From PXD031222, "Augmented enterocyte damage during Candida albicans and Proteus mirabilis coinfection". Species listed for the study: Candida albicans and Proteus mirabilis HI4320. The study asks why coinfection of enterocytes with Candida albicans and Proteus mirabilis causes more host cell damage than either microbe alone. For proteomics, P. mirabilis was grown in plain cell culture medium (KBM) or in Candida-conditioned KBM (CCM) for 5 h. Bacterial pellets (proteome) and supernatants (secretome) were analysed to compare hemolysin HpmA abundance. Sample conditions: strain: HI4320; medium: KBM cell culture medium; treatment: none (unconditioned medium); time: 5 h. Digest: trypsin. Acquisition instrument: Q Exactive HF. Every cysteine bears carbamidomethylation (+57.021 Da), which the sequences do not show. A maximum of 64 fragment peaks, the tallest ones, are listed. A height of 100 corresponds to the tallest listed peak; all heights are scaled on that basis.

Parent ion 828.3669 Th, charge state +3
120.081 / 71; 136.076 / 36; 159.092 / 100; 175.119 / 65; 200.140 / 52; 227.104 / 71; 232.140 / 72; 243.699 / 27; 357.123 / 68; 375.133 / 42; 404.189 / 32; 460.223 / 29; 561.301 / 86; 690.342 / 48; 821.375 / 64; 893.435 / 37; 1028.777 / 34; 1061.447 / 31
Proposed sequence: EMNIADYDPELWNAMEGEVTR
Confidence in the match: probable
Formula: C106H159N27O38S2
Theoretical neutral mass: 2482.0781 Da
Mass error: +0.3 ppm
Matched intensity: 60%
Protein: Serine hydroxymethyltransferase (glyA, B4EZV5)
Position in protein: 5-25
Organism: Proteus mirabilis
Neutral mass: 2482.079 Da
Order not fixed by the main ion series: E1-N3, I4-A14, G17-T20
Identified fragments: y1 at 175.119 | y5 at 561.301 | y6 at 690.342 | y7 at 821.375 | b3 at 375.133 | b3-H2O at 357.123 | internal-PE at 227.104 | imm(Y) at 136.076 | imm(W) at 159.092